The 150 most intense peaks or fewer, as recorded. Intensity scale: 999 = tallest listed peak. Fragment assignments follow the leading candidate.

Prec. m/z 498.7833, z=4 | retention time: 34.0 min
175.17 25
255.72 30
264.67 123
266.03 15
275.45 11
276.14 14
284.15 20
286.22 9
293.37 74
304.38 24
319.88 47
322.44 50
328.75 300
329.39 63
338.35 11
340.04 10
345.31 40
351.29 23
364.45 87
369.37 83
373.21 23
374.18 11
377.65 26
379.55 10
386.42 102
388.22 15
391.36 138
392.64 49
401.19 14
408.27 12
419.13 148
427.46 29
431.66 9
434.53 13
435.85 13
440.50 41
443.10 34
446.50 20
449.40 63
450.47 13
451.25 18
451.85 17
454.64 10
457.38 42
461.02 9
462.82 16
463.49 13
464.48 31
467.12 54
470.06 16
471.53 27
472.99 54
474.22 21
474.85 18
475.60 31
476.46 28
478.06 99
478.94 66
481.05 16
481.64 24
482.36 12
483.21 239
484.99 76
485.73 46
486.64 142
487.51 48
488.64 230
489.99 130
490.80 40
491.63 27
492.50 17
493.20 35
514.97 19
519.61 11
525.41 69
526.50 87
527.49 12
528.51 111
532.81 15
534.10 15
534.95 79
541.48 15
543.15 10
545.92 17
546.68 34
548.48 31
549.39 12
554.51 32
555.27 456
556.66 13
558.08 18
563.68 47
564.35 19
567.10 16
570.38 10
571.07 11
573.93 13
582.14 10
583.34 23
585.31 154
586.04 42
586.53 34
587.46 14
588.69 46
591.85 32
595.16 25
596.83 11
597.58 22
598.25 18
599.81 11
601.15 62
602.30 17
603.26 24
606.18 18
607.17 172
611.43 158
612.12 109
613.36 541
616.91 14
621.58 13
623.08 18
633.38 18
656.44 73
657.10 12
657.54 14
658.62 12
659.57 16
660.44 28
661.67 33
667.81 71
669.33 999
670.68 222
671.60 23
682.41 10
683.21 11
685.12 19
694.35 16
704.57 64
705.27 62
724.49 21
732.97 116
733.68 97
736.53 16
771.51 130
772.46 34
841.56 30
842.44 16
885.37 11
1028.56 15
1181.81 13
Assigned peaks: 669.33 b7²⁺; 555.27 b5²⁺; 328.75 y6²⁺; 483.21 b3²⁺; 607.17 b12³⁺; 611.43 b6²⁺; 585.31 y5; 419.13 b2²⁺; 391.36 y3; 771.51 y7; 264.67 y4²⁺; 732.97 b9²⁺; 528.51 y4; 386.42 y7²⁺ or y11³⁺; 526.50 b4²⁺; 369.37 b1²⁺; 656.44 y6; 704.57 b8²⁺; 443.10 y8²⁺; 772.46 y7 M+1; 471.53 y9²⁺; 175.17 y1; 304.38 y2
Rank 1: [+304.2071]-K[+304.2071]VQSGLDAGHSER (high, 99%)
Calculated monoisotopic mass: 1991.1045 Da
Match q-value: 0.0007
Source protein: Alpha-crystallin A chain (Cryaa, P24622)
Location: 168-180
Organism: Mus musculus
Measured neutral mass: 1991.104 Da
Peptide ends: one end was not made by the enzyme
Residues the ladder does not order: none

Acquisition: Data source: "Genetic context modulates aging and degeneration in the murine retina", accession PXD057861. The sample was prepared from Mus musculus. The sample: material: retina; mixed conditions: nine mouse strains at 4, 12 and 18 months, both sexes, plus pooled carrier channel. Proteolysis: trypsin. Tandem mass spectra were obtained on Orbitrap Eclipse by means of CID fragmentation. Fragments were measured at unit resolution, so match them within 0.5 m/z.